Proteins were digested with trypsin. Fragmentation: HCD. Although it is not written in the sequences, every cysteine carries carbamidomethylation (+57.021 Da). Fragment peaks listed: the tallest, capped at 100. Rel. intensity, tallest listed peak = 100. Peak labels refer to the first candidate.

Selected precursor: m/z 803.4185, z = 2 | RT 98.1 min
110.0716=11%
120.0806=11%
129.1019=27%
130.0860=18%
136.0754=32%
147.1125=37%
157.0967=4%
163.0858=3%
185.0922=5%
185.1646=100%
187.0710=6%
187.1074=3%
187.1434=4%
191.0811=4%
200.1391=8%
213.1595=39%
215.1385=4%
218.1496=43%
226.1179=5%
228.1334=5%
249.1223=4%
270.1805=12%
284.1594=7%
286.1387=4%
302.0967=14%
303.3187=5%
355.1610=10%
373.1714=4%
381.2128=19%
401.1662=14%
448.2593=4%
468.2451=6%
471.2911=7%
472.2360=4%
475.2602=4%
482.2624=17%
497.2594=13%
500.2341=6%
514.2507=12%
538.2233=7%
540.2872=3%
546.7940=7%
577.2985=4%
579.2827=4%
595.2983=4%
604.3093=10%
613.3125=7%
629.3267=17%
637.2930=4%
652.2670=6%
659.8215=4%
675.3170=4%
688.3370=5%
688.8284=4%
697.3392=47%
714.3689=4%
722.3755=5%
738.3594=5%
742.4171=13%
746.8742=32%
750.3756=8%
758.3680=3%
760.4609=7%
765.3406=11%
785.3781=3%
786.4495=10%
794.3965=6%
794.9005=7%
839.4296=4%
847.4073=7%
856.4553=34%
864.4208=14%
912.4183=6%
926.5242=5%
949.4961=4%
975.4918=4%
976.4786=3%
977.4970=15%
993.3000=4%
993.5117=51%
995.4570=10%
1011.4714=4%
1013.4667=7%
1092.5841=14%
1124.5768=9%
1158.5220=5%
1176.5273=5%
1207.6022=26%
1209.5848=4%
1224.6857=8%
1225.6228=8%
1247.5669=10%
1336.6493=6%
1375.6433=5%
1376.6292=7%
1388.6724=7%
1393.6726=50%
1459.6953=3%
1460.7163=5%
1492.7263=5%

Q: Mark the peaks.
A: y1 +K (147.1125), y2 +A (218.1496), y3 +Y (381.2128), y4 +T (482.2624), y5 +F (629.3267), y6 +L (742.4171), y7 +N (856.4553), y8 +H (993.5117), y8++ (497.2594), y9 +V (1092.5841), y9++ (546.7940), y10 +D (1207.6022), y10++ (604.3093), y11 +E (1336.6493), y12 +G (1393.6726), y12++ (697.3392), y13 +V (1492.7263), y13++ (746.8742), b2 +IV (213.1595), b3 +G (270.1805), b5 +ED (514.2507), b6 +V (613.3125), b7 +H (750.3756), b8 +N (864.4208), b9 +L (977.4970), b10 +F (1124.5768), b11 +T (1225.6228), b12 +Y (1388.6724), y1-H2O (129.1019), y1-NH3 (130.0860), y2-H2O (200.1391), y7-NH3 (839.4296), y8-H2O (975.4918), y8-NH3 (976.4786), y11-H2O++ (659.8215), y12-NH3 (1376.6292), y12-H2O++ (688.3370), y12-NH3++ (688.8284), y13-NH3++ (738.3594), a2 (185.1646), prec-NH3++ (794.9005), int(VG) (157.0967), int(GE) (187.0710), int(NL) (228.1334), int(FT) (249.1223), int(VGE) (286.1387), int(GED) (302.0967), int(VGED) (401.1662), Imm-H (110.0716), Imm-F (120.0806), Imm-Y (136.0754)

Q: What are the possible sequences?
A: IVGEDVHNLFTYAK
Confidence: 99%